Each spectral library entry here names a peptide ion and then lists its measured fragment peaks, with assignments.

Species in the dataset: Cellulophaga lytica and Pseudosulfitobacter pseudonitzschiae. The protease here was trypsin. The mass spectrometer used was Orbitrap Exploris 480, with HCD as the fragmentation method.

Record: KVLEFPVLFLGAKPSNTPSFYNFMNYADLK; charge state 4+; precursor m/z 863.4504
120.081 <100> imm(F); 129.102 <36> y1-H2O; 136.076 <55> imm(Y); 136.754 <6>; 143.406 <7>; 147.113 <12> y1; 185.194 <9>; 201.125 <6>; 207.046 <6>; 260.198 <18> y2;
278.115 <7> int(YN); 283.146 <10>; 314.157 <7>; 332.162 <9> int(PSF); 375.225 <19> y3; 400.182 <8> int(PSNT); 446.261 <9> y4; 457.273 <8>; 463.786 <9> b8(2+); 470.302 <12> b4;
537.326 <9> b9(2+); 609.342 <7>; 617.368 <31> b5; 656.333 <12>; 723.369 <25> y6; 742.874 <6>; 777.414 <9>; 805.392 <10>; 805.877 <7>; 813.495 <23> b7;
846.455 <10>; 854.409 <44> y7; 857.809 <10>; 867.144 <9>; 871.005 <8> b16(2+); 871.520 <10>; 912.536 <7> b17-H2O(2+); 913.511 <9>; 921.533 <17> b17(2+); 922.028 <34> b17(2+)+i;
926.568 <33> b8; 968.495 <7>; 976.507 <8>; 1001.481 <26> y8; 1004.563 <19> b19-H2O(2+); 1005.070 <28> b19-NH3(2+); 1013.580 <11> b19(2+); 1014.075 <19> b19(2+)+i; 1073.631 <26> b9; 1087.121 <15> b20(2+);
1115.533 <27> y9; 1116.525 <28>; 1186.698 <10>; 1226.157 <14>; 1278.582 <13> y10; 1315.796 <10>
How sure: confident

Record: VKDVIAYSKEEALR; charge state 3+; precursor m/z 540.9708
120.081 <2>; 129.102 <100>; 136.076 <12> imm(Y); 147.113 <2>; 157.097 <1>; 157.134 <1> int(IA-CO); 158.093 <2> y1-NH3; 175.119 <12> y1; 177.103 <3>; 183.149 <2>;
185.129 <2> int(IA); 185.165 <3> int(VI-CO); 187.108 <8> int(DV-CO); 207.113 <7> int(AY-CO); 211.143 <3> b2-NH3; 213.160 <2> int(VI); 215.102 <12> int(DV); 216.135 <3> int(SK); 228.171 <8> b2; 235.108 <3> int(AY);
244.131 <2> int(KD); 272.125 <3>; 284.198 <2> int(VIA); 288.202 <1> y2; 328.187 <13> int(DVI); 343.198 <7> b3; 345.225 <13>; 348.193 <1> int(IAY); 359.240 <7> y3; 364.701 <2> y6-NH3(2+);
371.189 <4>; 373.213 <4> y6(2+); 399.224 <9> int(DVIA); 415.224 <2>; 416.730 <7> y7(2+); 428.286 <2>; 442.263 <2> b4; 456.282 <2> int(KDVI); 460.249 <1>; 461.253 <2>;
484.279 <2>; 488.284 <11> y4; 489.278 <2>; 498.254 <11>; 498.765 <4>; 501.945 <2>; 502.272 <15>; 507.948 <28> y13(3+); 527.324 <3>; 531.779 <4>;
532.279 <6>; 533.682 <1>; 533.781 <24> y9(2+); 534.972 <1> parent-H2O(3+); 535.295 <2> parent-NH3(3+); 555.339 <2>; 562.288 <2>; 563.316 <1>; 575.281 <2>; 576.279 <3>;
581.313 <1> y10-H2O(2+); 590.203 <2>; 590.322 <28> y10(2+); 617.326 <25> y5; 620.318 <2>; 626.386 <3> b6; 639.857 <14> y11(2+); 659.349 <1>; 660.348 <2>; 663.375 <2>;
688.365 <3> y12-H2O(2+); 688.871 <4> y12-H2O(2+)+i; 690.383 <3>; 697.371 <70> y12(2+); 714.355 <2>; 715.356 <2>; 734.346 <6>; 735.350 <13>; 745.419 <13> y6; 761.419 <25> y13(2+);
775.380 <3>; 777.414 <2>; 789.448 <1> b7; 795.411 <2>; 814.447 <2> y7-H2O; 827.434 <1>; 828.447 <4>; 829.439 <5>; 832.453 <31> y7; 849.443 <2>;
876.437 <3>; 905.468 <3>; 906.457 <7>; 923.463 <1>; 924.473 <3>; 995.517 <28> y8; 1035.515 <2>; 1049.539 <1>; 1066.554 <31> y9; 1179.641 <7> y10
How sure: confident

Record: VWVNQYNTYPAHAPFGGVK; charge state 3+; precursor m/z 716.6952
101.071 <5> imm(Q); 108.952 <3>; 110.071 <4> imm(H); 127.087 <57>; 129.102 <6> y1-H2O; 130.066 <7>; 130.087 <3> y1-NH3; 132.080 <13>; 136.076 <16> imm(Y); 147.113 <7> y1;
159.092 <17> imm(W); 169.098 <3> int(PA); 186.126 <3>; 187.087 <23>; 213.140 <3>; 214.119 <6> int(VN); 226.083 <4>; 241.134 <6>; 243.109 <17> int(NQ); 258.160 <64> a2;
268.167 <3>; 278.115 <3> int(YN); 286.155 <95> b2; 292.129 <2> int(QY); 303.203 <3> y3; 306.156 <2> int(PAH); 342.177 <12> int(VNQ); 360.226 <6> y4; 361.150 <7> int(YNT-H2O); 377.191 <4> int(PAHA);
379.161 <7> int(YNT); 385.224 <8> b3; 389.147 <3>; 400.200 <3> int(WVN); 406.172 <9> int(NQY); 406.723 <8> y8(2+); 458.240 <3> int(PFGGV); 460.222 <4>; 472.185 <3>; 490.193 <3>;
490.770 <22> y10(2+); 505.242 <3> int(VNQY); 520.216 <3> int(NQYN); 528.257 <2> int(WVNQ); 572.299 <7> y11(2+); 586.228 <3>; 603.249 <4>; 604.245 <3>; 604.346 <51> y6; 621.270 <3>;
622.826 <5> y12(2+); 627.326 <3> b5; 671.339 <2> y13-NH3(2+); 675.384 <25> y7; 677.998 <3>; 678.332 <4>; 679.846 <11> y13(2+); 685.315 <3>; 703.310 <3>; 720.332 <4>;
735.361 <3>; 752.371 <3> y14-H2O(2+); 752.866 <5> y14-NH3(2+); 761.381 <19> y14(2+); 766.322 <3>; 767.312 <4>; 784.336 <3>; 794.415 <3>; 807.894 <4>; 808.385 <3>;
812.443 <13> y8; 816.399 <4> y15-H2O(2+); 816.896 <11> y15-NH3(2+); 825.406 <8> y15(2+); 830.407 <4>; 834.423 <5>; 864.907 <4>; 865.404 <7>; 866.391 <4>; 873.421 <3> y16-H2O(2+);
873.918 <12> y16-NH3(2+); 879.407 <3>; 882.432 <30> y16(2+); 884.481 <3>; 887.914 <6>; 915.440 <3>; 918.413 <2>; 923.449 <12> b16(2+); 931.964 <27> y17(2+); 962.521 <3>;
980.532 <100> y10; 1022.478 <3>; 1025.504 <4>; 1143.597 <20> y11; 1160.530 <2>; 1161.545 <3>; 1244.639 <12> y12; 1259.583 <3>; 1358.687 <14> y13; 1521.753 <8> y14
How sure: confident

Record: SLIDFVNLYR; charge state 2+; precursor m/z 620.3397
102.056 <5>; 110.071 <6>; 120.081 <8> imm(F); 129.102 <29>; 136.076 <15> imm(Y); 147.113 <4>; 173.129 <71> a2; 175.119 <5> y1; 181.099 <4>; 183.149 <3>;
199.107 <3>; 201.123 <51> b2; 214.155 <3>; 216.134 <4>; 217.084 <4>; 229.118 <19> int(ID); 239.114 <4>; 284.174 <5>; 314.209 <6> b3; 331.170 <3>;
338.182 <8> y2; 376.188 <4> int(IDF); 381.156 <4>; 385.222 <7>; 427.220 <5>; 429.232 <5> b4; 437.712 <3>; 447.240 <5>; 451.265 <5> y3; 452.235 <5>;
485.267 <4>; 498.308 <7>; 521.238 <7>; 548.287 <4> y4-NH3; 549.226 <17>; 565.309 <24> y4; 570.744 <5>; 577.275 <4>; 582.304 <5>; 596.310 <4>;
597.371 <8>; 645.359 <6>; 664.376 <27> y5; 675.298 <4>; 690.326 <9>; 691.322 <12>; 692.346 <9>; 727.409 <5>; 745.419 <4>; 746.394 <10>;
746.878 <3>; 756.418 <4>; 760.437 <11>; 789.390 <9>; 790.397 <12>; 791.390 <5>; 811.450 <44> y6; 889.481 <4>; 902.483 <5>; 903.474 <4>;
904.504 <4>; 926.299 <2>; 926.475 <100> y7; 955.521 <7>; 998.561 <4>; 1017.500 <7>; 1018.504 <8>; 1019.494 <8>; 1039.557 <54> y8; 1131.598 <7>;
1132.586 <5>
How sure: confident